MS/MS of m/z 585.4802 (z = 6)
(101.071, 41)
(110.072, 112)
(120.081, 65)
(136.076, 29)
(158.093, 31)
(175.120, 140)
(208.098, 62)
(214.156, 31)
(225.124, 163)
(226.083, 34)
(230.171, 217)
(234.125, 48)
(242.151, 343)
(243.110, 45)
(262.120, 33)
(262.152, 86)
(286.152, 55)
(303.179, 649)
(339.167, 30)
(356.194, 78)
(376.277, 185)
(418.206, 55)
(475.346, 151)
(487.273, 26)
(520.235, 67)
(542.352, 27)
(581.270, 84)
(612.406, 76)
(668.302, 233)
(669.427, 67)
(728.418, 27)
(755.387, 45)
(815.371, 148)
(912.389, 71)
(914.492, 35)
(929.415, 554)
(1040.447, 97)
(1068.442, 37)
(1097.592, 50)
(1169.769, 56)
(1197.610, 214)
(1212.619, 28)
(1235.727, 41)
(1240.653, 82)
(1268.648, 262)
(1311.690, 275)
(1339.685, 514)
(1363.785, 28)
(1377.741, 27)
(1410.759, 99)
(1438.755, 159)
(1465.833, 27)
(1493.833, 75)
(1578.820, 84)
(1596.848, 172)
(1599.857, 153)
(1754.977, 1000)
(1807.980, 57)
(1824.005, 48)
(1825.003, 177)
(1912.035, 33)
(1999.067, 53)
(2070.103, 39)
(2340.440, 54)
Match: [TMT6plex]-GEAAAERPGEAAVASSPSK[TMT6plex]AN[Deamidated]GQENGHVK[TMT6plex] (0.95); or [TMT6plex]-GEAAAERPGEAAVASSPSK[TMT6plex]ANGQEN[Deamidated]GHVK[TMT6plex] (0.05)
Mass error: +1.5 ppm; Matched intensity: 42%; Cleavages seen: 15 of 28; Protein's organism: Homo sapiens; Observed mass: 3506.838 Da
Annotated peaks, taking the likeliest candidate: 101.071 imm(Q), 110.072 imm(H), 230.171 intact tag, 242.151 int(AAV), 376.277 y1, 475.346 y2, 487.273 b3, 542.352 int(PSK[TMT6plex]), 612.406 y3, 669.427 y4, 728.418 int(PSK[TMT6plex]AN[Deamidated]), 914.492 b7, 1097.592 y8, 1197.610 b10, 1212.619 y9, 1240.653 y21-NH3 2+, 1268.648 b11, 1311.690 a12, 1339.685 b12, 1410.759 a13, 1438.755 b13, 1578.820 b15-H2O, 1807.980 y13-NH3, 1825.003 y13, 1912.035 y14, 1999.067 y15, 2070.103 y16

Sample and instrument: Biological source: Homo sapiens. Conditions of this sample: strain: iPSC line with NKX2-1 GFP and SFTPC tdTomato reporters; material: iPSC-derived alveolar epithelial type 2 cells; genotype: doxycycline-inducible KRAS G12D in AAVS1; extract: whole proteome; tmt mix: doxycycline vs vehicle. The enzyme used for digestion was trypsin. The data come from Q Exactive HF-X. Processing: isotope clusters collapsed and converted to charge 1; other peaks left as measured.